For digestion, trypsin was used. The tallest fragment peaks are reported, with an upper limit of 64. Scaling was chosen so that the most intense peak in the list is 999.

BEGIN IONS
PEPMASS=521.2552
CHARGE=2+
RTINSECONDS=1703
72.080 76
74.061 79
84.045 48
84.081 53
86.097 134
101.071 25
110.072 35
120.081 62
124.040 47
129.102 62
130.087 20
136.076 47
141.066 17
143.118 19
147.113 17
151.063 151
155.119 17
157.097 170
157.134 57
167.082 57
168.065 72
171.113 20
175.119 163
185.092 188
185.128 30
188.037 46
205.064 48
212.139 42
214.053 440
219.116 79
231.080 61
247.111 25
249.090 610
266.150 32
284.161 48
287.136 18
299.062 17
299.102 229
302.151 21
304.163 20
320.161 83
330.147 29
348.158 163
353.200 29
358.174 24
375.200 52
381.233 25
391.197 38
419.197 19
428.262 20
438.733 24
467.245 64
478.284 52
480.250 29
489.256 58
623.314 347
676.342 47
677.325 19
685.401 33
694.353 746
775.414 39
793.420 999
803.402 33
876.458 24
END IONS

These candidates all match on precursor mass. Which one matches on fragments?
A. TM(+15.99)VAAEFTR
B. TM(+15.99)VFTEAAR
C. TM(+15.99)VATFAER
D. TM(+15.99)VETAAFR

C. Matched b and y ions per candidate: 7 for A, 5 for B, 9 for C and 5 for D.

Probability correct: 0.99
Ions assigned:
175.119,y1 +R
304.163,y2 +E
375.200,y3 +A
623.314,y5 +TF
694.353,y6 +A
793.420,y7 +V
249.090,b2 +TM(+15.99)
348.158,b3 +V
419.197,b4 +A
287.136,y2-NH3
358.174,y3-NH3
676.342,y6-H2O
677.325,y6-NH3
775.414,y7-H2O
876.458,y8-CH4SO
185.092,b2-CH4SO
231.080,b2-H2O
284.161,b3-CH4SO
330.147,b3-H2O
74.061,a1
320.161,a3
489.256,precursor-CH4SO²⁺
143.118,int(VA-CO)
171.113,int(VA)
219.116,int(M(+15.99)V-CO)
247.111,int(M(+15.99)V)
391.197,int(ATFA)
72.080,imm V
84.045,imm E-H2O
120.081,imm F